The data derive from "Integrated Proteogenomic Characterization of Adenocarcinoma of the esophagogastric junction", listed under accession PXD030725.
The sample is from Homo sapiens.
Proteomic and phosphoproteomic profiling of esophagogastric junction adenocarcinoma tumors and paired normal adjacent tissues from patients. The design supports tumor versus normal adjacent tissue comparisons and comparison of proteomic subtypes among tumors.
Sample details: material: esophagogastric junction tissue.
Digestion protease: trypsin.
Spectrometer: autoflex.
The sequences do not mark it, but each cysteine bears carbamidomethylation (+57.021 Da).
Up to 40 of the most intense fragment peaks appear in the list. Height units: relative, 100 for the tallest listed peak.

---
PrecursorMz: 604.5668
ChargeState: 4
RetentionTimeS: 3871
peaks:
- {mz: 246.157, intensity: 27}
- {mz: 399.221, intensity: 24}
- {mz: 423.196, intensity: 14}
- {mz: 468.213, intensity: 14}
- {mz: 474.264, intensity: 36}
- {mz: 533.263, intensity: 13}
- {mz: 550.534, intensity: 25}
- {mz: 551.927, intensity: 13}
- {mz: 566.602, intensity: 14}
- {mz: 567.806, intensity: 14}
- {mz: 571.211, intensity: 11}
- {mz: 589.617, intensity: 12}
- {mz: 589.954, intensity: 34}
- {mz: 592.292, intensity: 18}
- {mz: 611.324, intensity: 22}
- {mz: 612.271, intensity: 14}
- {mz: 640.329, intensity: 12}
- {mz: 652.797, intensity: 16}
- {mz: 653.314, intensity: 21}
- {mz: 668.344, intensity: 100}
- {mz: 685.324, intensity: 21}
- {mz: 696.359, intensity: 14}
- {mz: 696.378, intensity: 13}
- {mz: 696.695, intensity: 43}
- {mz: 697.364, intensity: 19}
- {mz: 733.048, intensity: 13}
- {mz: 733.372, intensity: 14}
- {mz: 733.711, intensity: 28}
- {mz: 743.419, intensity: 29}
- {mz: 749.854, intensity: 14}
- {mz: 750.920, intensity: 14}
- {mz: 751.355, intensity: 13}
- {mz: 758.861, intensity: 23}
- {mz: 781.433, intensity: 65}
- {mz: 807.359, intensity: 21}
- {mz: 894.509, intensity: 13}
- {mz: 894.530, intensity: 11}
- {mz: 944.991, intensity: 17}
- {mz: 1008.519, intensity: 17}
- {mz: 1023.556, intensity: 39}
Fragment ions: [(246.157, "y2"), (423.196, "GHLD internal"), (474.264, "y4"), (567.806, "y10-17^2"), (611.324, "y5"), (668.344, "y6"), (696.359, "y18^3"), (750.920, "y13^2"), (781.433, "y7"), (894.509, "y8"), (1008.519, "y17^2"), (1023.556, "y9")]
Assignment: SIQAQYSHHVIQEILGHLDAR
How sure: 99%
PTMs: none | Theoretical neutral mass: 2414.2455 Da | Backbone bonds with an ion: 10 of 20 | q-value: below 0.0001 | Organism: Homo sapiens | Order not fixed by the main ion series: S1-Q3, Q5-H8, H9-Q12, L18-D19, A20-R21